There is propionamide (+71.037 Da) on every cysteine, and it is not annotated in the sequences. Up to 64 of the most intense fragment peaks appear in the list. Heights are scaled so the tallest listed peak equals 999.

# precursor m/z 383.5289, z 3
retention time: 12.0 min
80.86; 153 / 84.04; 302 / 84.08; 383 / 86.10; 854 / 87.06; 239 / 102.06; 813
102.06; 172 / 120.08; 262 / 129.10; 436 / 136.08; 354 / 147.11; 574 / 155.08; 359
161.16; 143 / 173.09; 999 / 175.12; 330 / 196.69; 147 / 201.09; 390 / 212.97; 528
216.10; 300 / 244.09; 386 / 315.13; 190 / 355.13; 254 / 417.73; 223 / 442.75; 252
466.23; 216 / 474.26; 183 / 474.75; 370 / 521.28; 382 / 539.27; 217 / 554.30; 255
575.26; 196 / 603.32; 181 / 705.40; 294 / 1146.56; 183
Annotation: 147.11 = y1 | 521.28 = y4 | 705.40 = y6 | 417.73 = y7++ | 474.75 = y8++ | 539.27 = y9++ | 201.09 = b2 | 315.13 = b3 | 129.10 = y1-H2O | 442.75 = y8-CH4SO++ | 466.23 = y8-NH3++ | 173.09 = a2 | 216.10 = internal EN-CO | 244.09 = internal EN | 84.04 = E-H2O immonium | 84.08 = K-NH3 immonium | 86.10 = L/I immonium | 87.06 = N immonium | 102.06 = E immonium
Likeliest peptide: AENEALAM(ox)RK
Confidence in the match: very high, 99%
Elemental formula: C46H81N15O17S
Mass error: -0.6 ppm
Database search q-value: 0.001
Species: Bos taurus
Residues the ladder does not order: A5-L6, A7-R9

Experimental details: Biological source: Bos taurus. Protease: trypsin. Analysis was carried out on Q Exactive HF.